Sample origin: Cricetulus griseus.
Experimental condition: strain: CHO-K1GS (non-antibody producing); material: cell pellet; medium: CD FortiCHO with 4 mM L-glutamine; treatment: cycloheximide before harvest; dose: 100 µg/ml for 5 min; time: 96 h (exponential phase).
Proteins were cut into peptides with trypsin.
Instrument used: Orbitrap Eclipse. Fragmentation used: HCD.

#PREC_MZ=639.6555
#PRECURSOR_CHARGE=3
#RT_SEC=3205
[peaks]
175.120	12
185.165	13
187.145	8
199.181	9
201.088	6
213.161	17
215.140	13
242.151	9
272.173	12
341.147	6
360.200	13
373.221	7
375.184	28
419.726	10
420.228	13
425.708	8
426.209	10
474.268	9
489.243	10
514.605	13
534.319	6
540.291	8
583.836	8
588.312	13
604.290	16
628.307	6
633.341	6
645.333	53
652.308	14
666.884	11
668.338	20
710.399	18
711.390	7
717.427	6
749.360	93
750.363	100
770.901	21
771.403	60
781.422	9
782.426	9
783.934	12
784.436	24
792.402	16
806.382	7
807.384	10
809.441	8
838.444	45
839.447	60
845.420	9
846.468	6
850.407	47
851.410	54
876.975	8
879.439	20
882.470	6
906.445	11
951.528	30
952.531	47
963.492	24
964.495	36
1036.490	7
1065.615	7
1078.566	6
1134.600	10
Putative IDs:
1. VLIQANQDENFGNTTPR, 90%
PTMs: none
Molecular formula: C81H129N25O29
Theoretical neutral mass: 1915.9388 Da
Intensity explained: 14%
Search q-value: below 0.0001
Source protein: Nuclear pore complex protein (Nup107, G3GY25)
Protein positions: 32-48
Organism: Cricetulus griseus
Order not shown by the fragments: V1-L2, I3-D8
Ions assigned: {"175.120": "y1", "272.173": "y2", "373.221": "y3", "474.268": "y4", "588.312": "y5", "645.333": "y6", "792.402": "y7", "906.445": "y8", "213.161": "b2", "882.470": "b8", "628.307": "y6-NH3", "185.165": "a2"}
Another precursor seems to contribute: AGAKPDQIGIITPYEGQR/3 at m/z 638.68, with y3 360.200, y4 489.243, y5 652.308, b7 668.338, y6 749.360, b8 781.422, b9 838.444, y7 850.407, b10 951.528, y8 963.492